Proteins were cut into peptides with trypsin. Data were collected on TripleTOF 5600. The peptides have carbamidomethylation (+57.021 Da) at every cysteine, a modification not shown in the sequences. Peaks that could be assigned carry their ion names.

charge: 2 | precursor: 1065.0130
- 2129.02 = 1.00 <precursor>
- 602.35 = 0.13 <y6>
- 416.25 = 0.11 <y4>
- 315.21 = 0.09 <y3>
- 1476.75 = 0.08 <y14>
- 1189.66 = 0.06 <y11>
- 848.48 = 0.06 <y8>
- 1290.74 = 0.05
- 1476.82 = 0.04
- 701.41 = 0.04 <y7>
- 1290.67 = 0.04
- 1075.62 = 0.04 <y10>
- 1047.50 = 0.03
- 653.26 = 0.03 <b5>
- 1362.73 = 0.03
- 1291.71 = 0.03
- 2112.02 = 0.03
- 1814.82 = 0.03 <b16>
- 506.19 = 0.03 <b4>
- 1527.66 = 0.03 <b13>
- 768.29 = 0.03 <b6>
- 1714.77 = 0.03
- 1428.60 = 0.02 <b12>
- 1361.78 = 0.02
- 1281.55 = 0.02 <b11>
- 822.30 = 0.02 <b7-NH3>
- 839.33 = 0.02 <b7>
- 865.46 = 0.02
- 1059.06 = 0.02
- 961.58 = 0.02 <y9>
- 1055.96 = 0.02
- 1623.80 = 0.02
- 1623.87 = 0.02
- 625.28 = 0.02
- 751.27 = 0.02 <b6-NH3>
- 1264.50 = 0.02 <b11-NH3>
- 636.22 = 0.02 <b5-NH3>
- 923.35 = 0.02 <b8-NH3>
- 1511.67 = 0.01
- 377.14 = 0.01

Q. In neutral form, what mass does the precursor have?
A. First m/z − 1.00728, then × 2: 2128.011 Da.

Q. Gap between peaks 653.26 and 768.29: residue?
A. The residue mass of aspartate (D) is 115.03, which matches the gap of 115.03.

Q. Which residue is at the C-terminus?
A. Lysine, i.e. K.

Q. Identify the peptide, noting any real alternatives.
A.
* FEDNFDATNNLFVSVTPAK, 0.99